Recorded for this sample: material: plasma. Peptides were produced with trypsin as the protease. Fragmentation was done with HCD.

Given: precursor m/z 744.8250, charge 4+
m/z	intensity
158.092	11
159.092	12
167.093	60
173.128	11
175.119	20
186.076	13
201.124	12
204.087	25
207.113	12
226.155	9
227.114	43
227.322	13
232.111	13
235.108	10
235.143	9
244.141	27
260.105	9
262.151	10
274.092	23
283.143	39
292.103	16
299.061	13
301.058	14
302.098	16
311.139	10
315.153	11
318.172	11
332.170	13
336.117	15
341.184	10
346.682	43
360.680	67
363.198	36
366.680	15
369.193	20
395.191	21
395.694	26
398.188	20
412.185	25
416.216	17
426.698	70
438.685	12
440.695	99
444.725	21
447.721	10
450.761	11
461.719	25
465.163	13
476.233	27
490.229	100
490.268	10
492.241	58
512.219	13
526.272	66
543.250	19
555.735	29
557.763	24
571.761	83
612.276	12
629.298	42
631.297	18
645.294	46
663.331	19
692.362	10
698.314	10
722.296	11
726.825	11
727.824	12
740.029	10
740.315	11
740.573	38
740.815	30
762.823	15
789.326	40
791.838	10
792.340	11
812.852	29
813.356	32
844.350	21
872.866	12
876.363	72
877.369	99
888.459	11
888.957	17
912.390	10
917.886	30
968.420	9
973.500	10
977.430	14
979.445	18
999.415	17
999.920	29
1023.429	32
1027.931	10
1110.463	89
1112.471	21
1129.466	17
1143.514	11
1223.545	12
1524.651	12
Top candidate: SRPANH[Carbamidomethyl]C[Carbamidomethyl]VYFYGDEISFSC[Carbamidomethyl]HETSR
Confidence: tentative, 60%
Measured neutral mass: 2975.271 Da
Assigned peaks: y1 (175.119) | y2 (262.151) | y3 (363.198) | y4 (492.241) | y5 (629.298) | y5(2+) (315.153) | y6 (789.326) | y7 (876.363) | y7(2+) (438.685) | y8 (1023.429) | y8(2+) (512.219) | y9 (1110.463) | y9(2+) (555.735) | y10 (1223.545) | y10(2+) (612.276) | y13(2+) (762.823) | y14(2+) (844.350) | y15(2+) (917.886) | y16(2+) (999.415) | b2 (244.141) | b5 (526.272) | b6(2+) (360.680) | b7(2+) (440.695) | b8 (979.445) | b8(2+) (490.229) | b9(2+) (571.761) | b10(2+) (645.294) | b11(2+) (726.825) | b13(2+) (812.852) | b14(2+) (877.369) | b16(2+) (977.430) | y1-NH3 (158.092) | b2-NH3 (227.114) | b16-H2O(2+) (968.420) | prec-H2O(4+) (740.315) | prec-NH3(4+) (740.573) | internal-IS-CO (173.128) | internal-IS (201.124) | internal-SF-CO (207.113) | internal-C[Carbamidomethyl]V-CO (232.111) | internal-SF (235.108) | internal-C[Carbamidomethyl]V (260.105) | internal-YF-CO (283.143) | internal-GDE (302.098) | internal-YF (311.139) | internal-YGD (336.117) | internal-YGDE (465.163) | b13(2+) isotope (813.356) | y16(2+) isotope (999.920)